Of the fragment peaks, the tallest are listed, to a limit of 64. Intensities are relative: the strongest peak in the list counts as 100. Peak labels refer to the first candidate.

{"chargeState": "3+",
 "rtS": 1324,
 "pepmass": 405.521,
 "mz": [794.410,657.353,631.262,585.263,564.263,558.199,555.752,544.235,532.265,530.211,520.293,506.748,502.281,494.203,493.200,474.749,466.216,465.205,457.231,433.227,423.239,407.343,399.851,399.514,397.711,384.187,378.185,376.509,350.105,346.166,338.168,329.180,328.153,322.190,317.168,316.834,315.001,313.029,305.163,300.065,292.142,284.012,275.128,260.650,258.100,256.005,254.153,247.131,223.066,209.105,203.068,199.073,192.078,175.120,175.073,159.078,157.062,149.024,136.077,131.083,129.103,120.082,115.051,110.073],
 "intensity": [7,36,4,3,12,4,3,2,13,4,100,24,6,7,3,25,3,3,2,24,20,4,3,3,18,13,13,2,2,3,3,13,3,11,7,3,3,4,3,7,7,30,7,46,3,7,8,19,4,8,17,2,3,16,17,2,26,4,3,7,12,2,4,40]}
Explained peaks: 175.120: y1; 322.190: y2; 423.239: y3; 520.293: y4; 260.650: y4(2+); 657.353: y5; 329.180: y5(2+); 794.410: y6; 397.711: y6(2+); 433.227: y7(2+); 506.748: y8(2+); 338.168: y8(3+); 564.263: y9(2+); 376.509: y9(3+); 203.068: b2; 350.105: b3; 558.199: b5; 305.163: y2-NH3; 502.281: y4-H2O; 474.749: y8-CH4SO(2+); 532.265: y9-CH4SO(2+); 555.752: y9-NH3(2+); 494.203: b5-CH4SO; 631.262: b6-CH4SO; 175.073: a2; 530.211: a5; 384.187: prec-CH4SO(3+); 399.514: prec-H2O(3+); 209.105: internal AH; 247.131: internal HH-CO; 275.128: internal HH; 346.166: internal AHH; 493.200: internal M(+15.99)AHH; 110.073: imm. H; 120.082: imm. F; 399.851: prec-H2O(3+) iso1
First choice: SDM(+15.99)AHHPTFR
Posterior probability: 0.99
Mods: oxidation on M3; Elemental formula: C51H75N17O16S; Intensity explained: 75%; Protein match: Lethal(3)malignant brain tumor-like protein 2 (L3MBTL2, Q969R5); Measured neutral mass: 1213.541 Da; Residues whose order the peaks leave open: none

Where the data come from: Species sampled: Homo sapiens. Proteins were cut into peptides with trypsin. Fragmented by HCD.